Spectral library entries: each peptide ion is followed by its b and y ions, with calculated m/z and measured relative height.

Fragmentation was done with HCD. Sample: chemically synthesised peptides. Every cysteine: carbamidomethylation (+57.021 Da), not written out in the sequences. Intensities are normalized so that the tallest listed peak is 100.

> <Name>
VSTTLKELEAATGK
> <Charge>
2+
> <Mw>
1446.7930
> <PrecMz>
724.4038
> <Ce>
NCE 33
idx | m/z | intensity | Ion
1 | 147.113 | 44 | y1
2 | 187.108 | 35 | b2
3 | 204.134 | 97 | y2
4 | 288.155 | 4 | b3
5 | 305.182 | 93 | y3
6 | 376.219 | 35 | y4
7 | 389.203 | 14 | b4
8 | 447.256 | 48 | y5
9 | 473.764 | 18 | y9^2+
10 | 501.279 | 5 | b9^2+
11 | 502.287 | 12 | b5
12 | 530.306 | 12 | y10^2+
13 | 536.798 | 5 | b10^2+
14 | 572.316 | 2 | b11^2+
15 | 576.299 | 26 | y6
16 | 580.830 | 28 | y11^2+
17 | 622.840 | 8 | b12^2+
18 | 630.382 | 3 | b6
19 | 631.354 | 49 | y12^2+
20 | 674.870 | 84 | y13^2+
21 | 689.383 | 44 | y7
22 | 759.425 | 16 | b7
23 | 818.425 | 78 | y8
24 | 872.509 | 11 | b8
25 | 946.520 | 100 | y9
26 | 1001.551 | 13 | b9
27 | 1059.604 | 36 | y10
28 | 1072.589 | 9 | b10
29 | 1143.626 | 9 | b11
30 | 1160.652 | 20 | y11
31 | 1244.673 | 4 | b12
32 | 1261.700 | 12 | y12
33 | 1301.695 | 2 | b13
34 | 1348.732 | 5 | y13

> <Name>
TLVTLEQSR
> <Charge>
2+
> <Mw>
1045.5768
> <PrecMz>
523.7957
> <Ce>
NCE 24
idx | m/z | intensity | Ion
1 | 175.119 | 1 | y1
2 | 215.139 | 85 | b2
3 | 262.151 | 3 | y2
4 | 314.207 | 21 | b3
5 | 316.672 | 1 | y5^2+
6 | 367.196 | 2 | y6^2+
7 | 390.210 | 7 | y3
8 | 415.255 | 8 | b4
9 | 416.730 | 20 | y7^2+
10 | 473.272 | 2 | y8^2+
11 | 519.252 | 27 | y4
12 | 528.339 | 3 | b5
13 | 632.336 | 26 | y5
14 | 657.382 | 1 | b6
15 | 733.384 | 95 | y6
16 | 832.452 | 100 | y7

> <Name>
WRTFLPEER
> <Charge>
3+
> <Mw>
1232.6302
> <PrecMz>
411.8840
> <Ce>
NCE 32
idx | m/z | intensity | Ion
1 | 175.119 | 17 | y1
2 | 265.632 | 35 | y4^2+
3 | 304.162 | 36 | y2
4 | 343.188 | 6 | b2
5 | 433.204 | 28 | y3
6 | 444.235 | 12 | b3
7 | 524.283 | 1 | y8^2+
8 | 530.257 | 100 | y4
9 | 591.304 | 52 | b4
10 | 643.341 | 2 | y5
11 | 704.388 | 11 | b5

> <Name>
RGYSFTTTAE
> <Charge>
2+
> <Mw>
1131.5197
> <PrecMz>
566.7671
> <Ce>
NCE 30
idx | m/z | intensity | Ion
1 | 148.060 | 100 | y1
2 | 219.098 | 53 | y2
3 | 306.150 | 2 | b5^2+
4 | 320.145 | 9 | y3
5 | 356.674 | 17 | b6^2+
6 | 377.193 | 3 | b3
7 | 464.225 | 6 | b4
8 | 522.241 | 2 | y5
9 | 611.294 | 28 | b5
10 | 712.341 | 29 | b6
11 | 813.389 | 28 | b7
12 | 914.437 | 46 | b8
13 | 985.474 | 31 | b9

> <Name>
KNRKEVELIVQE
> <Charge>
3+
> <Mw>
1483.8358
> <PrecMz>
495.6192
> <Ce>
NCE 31
idx | m/z | intensity | Ion
1 | 148.060 | 28 | y1
2 | 276.119 | 7 | y2
3 | 378.230 | 2 | b6^2+
4 | 442.751 | 4 | b7^2+
5 | 499.293 | 61 | b8^2+
6 | 555.835 | 100 | b9^2+
7 | 605.369 | 42 | b10^2+
8 | 656.384 | 2 | b5
9 | 669.399 | 6 | b11^2+
10 | 755.452 | 3 | b6
11 | 884.495 | 4 | b7
12 | 997.579 | 7 | b8
13 | 1110.663 | 4 | b9
14 | 1209.731 | 2 | b10

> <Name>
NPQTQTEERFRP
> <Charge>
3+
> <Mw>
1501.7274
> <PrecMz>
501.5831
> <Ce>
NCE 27
idx | m/z | intensity | Ion
1 | 116.071 | 2 | y1
2 | 212.103 | 7 | b2
3 | 288.174 | 2 | y4^2+
4 | 340.162 | 7 | b3
5 | 352.696 | 24 | y5^2+
6 | 417.217 | 10 | y6^2+
7 | 467.741 | 56 | y7^2+
8 | 531.770 | 27 | y8^2+
9 | 582.294 | 100 | y9^2+
10 | 646.323 | 56 | y10^2+
11 | 694.849 | 17 | y11^2+

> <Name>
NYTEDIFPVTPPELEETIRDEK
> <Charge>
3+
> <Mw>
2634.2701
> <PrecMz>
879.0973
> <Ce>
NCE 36
idx | m/z | intensity | Ion
1 | 147.113 | 9 | y1
2 | 276.155 | 5 | y2
3 | 278.114 | 30 | b2
4 | 379.161 | 8 | b3
5 | 547.283 | 4 | y4
6 | 623.231 | 8 | b5
7 | 679.844 | 27 | y11^2+
8 | 728.370 | 100 | y12^2+
9 | 761.415 | 12 | y6
10 | 778.894 | 6 | y13^2+
11 | 876.954 | 4 | y15^2+
12 | 883.383 | 4 | b7
13 | 890.458 | 9 | y7
14 | 1019.500 | 13 | y8
15 | 1132.584 | 14 | y9
16 | 1261.627 | 9 | y10
17 | 1358.680 | 37 | y11
18 | 1455.733 | 63 | y12
19 | 1556.780 | 14 | y13
20 | 1655.849 | 3 | y14

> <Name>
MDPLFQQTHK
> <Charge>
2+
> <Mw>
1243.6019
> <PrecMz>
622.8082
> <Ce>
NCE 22
idx | m/z | intensity | Ion
1 | 147.113 | 2 | y1
2 | 247.075 | 6 | b2
3 | 344.127 | 2 | b3
4 | 385.219 | 1 | y3
5 | 457.212 | 2 | b4
6 | 499.775 | 100 | y8^2+
7 | 513.278 | 2 | y4
8 | 557.288 | 6 | y9^2+
9 | 604.280 | 3 | b5
10 | 641.337 | 4 | y5
11 | 788.405 | 8 | y6
12 | 901.489 | 2 | y7
13 | 998.542 | 8 | y8
14 | 1113.569 | 1 | y9